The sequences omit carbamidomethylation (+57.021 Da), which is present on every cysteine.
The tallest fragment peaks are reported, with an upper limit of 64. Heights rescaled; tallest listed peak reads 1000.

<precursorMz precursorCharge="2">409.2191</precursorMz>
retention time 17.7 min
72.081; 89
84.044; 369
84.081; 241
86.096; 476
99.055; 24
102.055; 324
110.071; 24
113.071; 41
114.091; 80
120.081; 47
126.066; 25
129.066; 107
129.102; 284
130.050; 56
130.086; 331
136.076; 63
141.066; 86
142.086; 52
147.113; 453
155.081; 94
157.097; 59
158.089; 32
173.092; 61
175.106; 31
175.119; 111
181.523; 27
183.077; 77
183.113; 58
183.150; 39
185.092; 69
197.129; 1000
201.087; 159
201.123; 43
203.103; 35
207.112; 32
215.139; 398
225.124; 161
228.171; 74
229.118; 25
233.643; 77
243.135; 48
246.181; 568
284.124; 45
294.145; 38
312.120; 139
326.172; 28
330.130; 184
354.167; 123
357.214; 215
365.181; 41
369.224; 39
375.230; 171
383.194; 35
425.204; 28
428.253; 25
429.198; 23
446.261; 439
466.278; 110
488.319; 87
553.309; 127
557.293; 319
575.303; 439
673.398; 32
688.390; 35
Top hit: ELEAEVK [almost certain]
PTMs: none | Chemical formula: C35H60N8O14 | Monoisotopic mass: 816.4229 Da | Matched intensity: 67% | Bond coverage: 5 of 6 | Residues the ladder does not order: A4-E5
Fragment assignments:
72.081; 89 Imm-V
84.044; 369 Imm-E-H2O
84.081; 241 Imm-K-NH3
86.096; 476 Imm-L/I
99.055; 24 n/a
102.055; 324 a1
110.071; 24 n/a
113.071; 41 n/a
114.091; 80 n/a
120.081; 47 n/a
126.066; 25 n/a
129.066; 107 n/a
129.102; 284 y1-H2O
130.050; 56 n/a
130.086; 331 y1-NH3
136.076; 63 n/a
141.066; 86 n/a
142.086; 52 n/a
147.113; 453 y1
155.081; 94 n/a
157.097; 59 n/a
158.089; 32 n/a
173.092; 61 internal-EA-CO
175.106; 31 n/a
175.119; 111 n/a
181.523; 27 n/a
183.077; 77 internal-EA-H2O
183.113; 58 n/a
183.150; 39 n/a
185.092; 69 n/a
197.129; 1000 n/a
201.087; 159 internal-EA
201.123; 43 internal-EV-CO
203.103; 35 n/a
207.112; 32 n/a
215.139; 398 a2
225.124; 161 b2-H2O
228.171; 74 y2-H2O
229.118; 25 internal-EV
233.643; 77 n/a
243.135; 48 b2
246.181; 568 y2
284.124; 45 n/a
294.145; 38 n/a
312.120; 139 internal-EAE-H2O
326.172; 28 n/a
330.130; 184 internal-EAE
354.167; 123 b3-H2O
357.214; 215 y3-H2O
365.181; 41 n/a
369.224; 39 n/a
375.230; 171 n/a
383.194; 35 n/a
425.204; 28 b4-H2O
428.253; 25 y4-H2O
429.198; 23 internal-EAEV
446.261; 439 y4
466.278; 110 n/a
488.319; 87 n/a
553.309; 127 n/a
557.293; 319 y5-H2O
575.303; 439 y5
673.398; 32 n/a
688.390; 35 y6

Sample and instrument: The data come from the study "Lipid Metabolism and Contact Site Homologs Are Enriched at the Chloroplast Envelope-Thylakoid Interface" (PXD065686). organism=Lathyrus oleraceus. Sample details: material: chloroplast membrane fraction; extract: sucrose gradient membrane fraction, in-gel tryptic digest. enzyme=trypsin. Instrument of acquisition: Orbitrap Eclipse.